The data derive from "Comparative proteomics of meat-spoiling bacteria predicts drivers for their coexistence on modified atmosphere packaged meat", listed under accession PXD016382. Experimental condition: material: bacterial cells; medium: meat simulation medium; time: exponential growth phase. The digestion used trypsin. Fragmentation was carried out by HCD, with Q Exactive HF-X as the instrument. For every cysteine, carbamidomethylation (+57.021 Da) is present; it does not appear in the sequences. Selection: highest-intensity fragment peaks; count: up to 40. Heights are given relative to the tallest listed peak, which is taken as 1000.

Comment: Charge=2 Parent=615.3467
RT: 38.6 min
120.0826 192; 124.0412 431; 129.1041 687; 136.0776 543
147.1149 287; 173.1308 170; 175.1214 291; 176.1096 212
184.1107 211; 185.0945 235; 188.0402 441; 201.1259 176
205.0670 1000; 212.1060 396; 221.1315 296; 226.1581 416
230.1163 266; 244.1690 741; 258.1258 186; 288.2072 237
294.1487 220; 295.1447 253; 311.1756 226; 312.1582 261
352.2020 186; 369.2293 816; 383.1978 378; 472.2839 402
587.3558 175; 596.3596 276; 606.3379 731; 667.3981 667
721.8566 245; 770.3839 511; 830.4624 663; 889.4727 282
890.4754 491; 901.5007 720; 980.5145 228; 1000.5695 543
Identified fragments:
369.2293: y3
606.3379: parent-H2O++
901.5007: y8
667.3981: y6
830.4624: y7
136.0776: Imm-Y
1000.5695: y9
212.1060: b2-H2O
383.1978: b4-NH3
175.1214: y1
596.3596: y5
230.1163: b2
312.1582: b3-NH3
311.1756: b3-H2O
352.2020: y3-NH3
201.1259: int. TV
173.1308: int. TV-CO
Call: QTVAYANLPPR
How sure: 99%
Modifications: none | Calculated mass: 1228.6564 Da | Explained intensity: 47% | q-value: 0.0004 | Organism: Carnobacterium maltaromaticum | Stretches of unproven order: Q1-T2, N7-L8